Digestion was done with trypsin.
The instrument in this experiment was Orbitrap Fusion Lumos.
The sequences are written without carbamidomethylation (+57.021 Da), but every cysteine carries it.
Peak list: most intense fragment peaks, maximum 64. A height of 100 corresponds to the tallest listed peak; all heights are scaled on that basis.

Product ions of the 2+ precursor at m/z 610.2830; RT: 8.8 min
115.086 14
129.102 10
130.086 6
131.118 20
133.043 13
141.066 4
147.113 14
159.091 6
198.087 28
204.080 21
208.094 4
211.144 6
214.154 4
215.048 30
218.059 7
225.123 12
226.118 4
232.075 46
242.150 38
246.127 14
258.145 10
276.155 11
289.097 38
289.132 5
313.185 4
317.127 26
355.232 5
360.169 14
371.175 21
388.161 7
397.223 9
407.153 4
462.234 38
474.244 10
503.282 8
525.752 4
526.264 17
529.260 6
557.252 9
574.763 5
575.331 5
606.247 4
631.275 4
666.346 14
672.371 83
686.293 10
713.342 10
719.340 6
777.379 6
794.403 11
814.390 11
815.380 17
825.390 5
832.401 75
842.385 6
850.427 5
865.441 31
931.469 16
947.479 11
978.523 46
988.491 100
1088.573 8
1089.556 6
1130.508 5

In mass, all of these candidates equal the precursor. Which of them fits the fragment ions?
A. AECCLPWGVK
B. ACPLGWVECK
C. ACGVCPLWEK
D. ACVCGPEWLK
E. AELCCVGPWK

Selected: C, ACGVCPLWEK.

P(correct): 0.99
Peak labels: 147.113 (y(1)) | 276.155 (y(2)) | 462.234 (y(3)) | 672.371 (y(5)) | 832.401 (y(6)) | 931.469 (y(7)) | 988.491 (y(8)) | 574.763 (y(9)(2+)) | 232.075 (b(2)) | 289.097 (b(3)) | 388.161 (b(4)) | 129.102 (y(1)-H2O) | 130.086 (y(1)-NH3) | 258.145 (y(2)-H2O) | 814.390 (y(6)-H2O) | 815.380 (y(6)-NH3) | 1130.508 (y(9)-H2O) | 204.080 (a(2)) | 360.169 (a(4)) | 211.144 (internal-PL) | 218.059 (internal-CG) | 317.127 (internal-CGV) | 371.175 (internal-CPL) | 397.223 (internal-PLW) | 526.264 (internal-PLWE) | 557.252 (internal-CPLW) | 133.043 (imm(C(cam))) | 159.091 (imm(W))